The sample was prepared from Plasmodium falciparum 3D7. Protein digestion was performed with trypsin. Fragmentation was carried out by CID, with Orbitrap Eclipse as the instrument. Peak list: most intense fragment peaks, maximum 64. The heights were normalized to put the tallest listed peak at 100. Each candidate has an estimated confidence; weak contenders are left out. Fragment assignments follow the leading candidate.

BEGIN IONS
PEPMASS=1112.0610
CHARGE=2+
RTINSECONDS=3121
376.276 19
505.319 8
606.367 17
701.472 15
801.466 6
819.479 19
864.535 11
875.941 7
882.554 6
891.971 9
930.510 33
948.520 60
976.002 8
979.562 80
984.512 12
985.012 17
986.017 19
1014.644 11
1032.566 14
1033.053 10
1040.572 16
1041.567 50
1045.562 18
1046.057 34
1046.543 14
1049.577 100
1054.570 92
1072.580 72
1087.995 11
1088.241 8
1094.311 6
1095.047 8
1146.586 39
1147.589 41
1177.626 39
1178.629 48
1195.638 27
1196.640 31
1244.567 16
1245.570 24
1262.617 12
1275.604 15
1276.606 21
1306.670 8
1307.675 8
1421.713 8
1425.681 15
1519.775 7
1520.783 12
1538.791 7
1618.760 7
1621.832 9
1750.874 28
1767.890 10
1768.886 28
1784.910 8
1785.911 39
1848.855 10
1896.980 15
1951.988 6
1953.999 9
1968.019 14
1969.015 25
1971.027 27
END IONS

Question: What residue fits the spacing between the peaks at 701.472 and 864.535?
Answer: A gap of 163.063 fits tyrosine (Y), residue mass 163.063.

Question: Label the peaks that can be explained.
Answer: 376.276 y1 +K[TMT6plex], 505.319 y2 +E, 606.367 y3 +T, 819.479 y5 +NV, 948.520 y6 +E, 1244.567 y8 +T[Phospho]D, 701.472 b2 +[TMT6plex]-NK[TMT6plex], 864.535 b3 +Y, 979.562 b4 +D, 1275.604 b6 +T[Phospho]D, 801.466 y5-H2O, 930.510 y6-H2O, 1146.586 y8-H3PO4, 1177.626 b6-H3PO4, 1306.670 b7-H3PO4, 1519.775 b9-H3PO4, 1147.589 y8-H3PO4 13C, 1178.629 b6-H3PO4 13C, 1245.570 y8 13C, 1276.606 b6 13C, 1307.675 b7-H3PO4 13C, 1520.783 b9-H3PO4 13C

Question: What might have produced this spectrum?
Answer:
- [TMT6plex]-NK[TMT6plex]YDT[Phospho]DENVTEK[TMT6plex] - 99%

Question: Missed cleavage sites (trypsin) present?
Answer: 1 skipped, after K2.

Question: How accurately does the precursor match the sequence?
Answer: The calculated m/z equals 1112.0611; accordingly, the error equals -0.1 ppm.

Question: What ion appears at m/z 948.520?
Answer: m/z: 948.520 | Ion: y6 | Description: the last 6 residues (ENVTEK), charge 1+

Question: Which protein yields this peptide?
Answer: Uncharacterized protein (PF3D7_1464500, Q8IKJ2), residues 268 to 279.